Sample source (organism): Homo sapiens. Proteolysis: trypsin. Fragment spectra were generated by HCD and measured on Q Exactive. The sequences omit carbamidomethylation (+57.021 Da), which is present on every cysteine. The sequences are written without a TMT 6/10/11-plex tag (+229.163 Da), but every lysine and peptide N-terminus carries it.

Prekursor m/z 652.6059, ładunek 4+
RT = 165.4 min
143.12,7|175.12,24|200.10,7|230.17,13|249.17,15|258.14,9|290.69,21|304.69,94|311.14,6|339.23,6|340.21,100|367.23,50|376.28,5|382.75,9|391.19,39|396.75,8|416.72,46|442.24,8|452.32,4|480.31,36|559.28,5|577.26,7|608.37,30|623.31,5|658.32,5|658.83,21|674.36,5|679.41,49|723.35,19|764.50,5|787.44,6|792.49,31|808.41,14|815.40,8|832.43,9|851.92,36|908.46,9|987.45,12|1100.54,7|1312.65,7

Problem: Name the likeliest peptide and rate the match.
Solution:
* HIQALISGIEAQLGDVRADSER (confidence 99%)

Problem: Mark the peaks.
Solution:
175.12  y1+
200.10  int(QA)
230.17  whole tag
258.14  int(ISG)
304.69  b3++
339.23  a1+
340.21  b4++
367.23  b1+
391.19  y3+
396.75  b5++
416.72  y7++
442.24  int(DVRA)
452.32  a2+
480.31  b2+
559.28  y10++
577.26  y5+
608.37  b3+
623.31  y11++
658.83  y12++
679.41  b4+
723.35  y13++
764.50  a5+
792.49  b5+
808.41  y15++
815.40  y7-NH3+
832.43  y7+
851.92  y16++
908.46  y17++
987.45  y9-NH3+
1100.54  y10-NH3+

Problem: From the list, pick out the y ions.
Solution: y1, y3, y5, y7, y10, y11, y12, y13, y15, y16 and y17.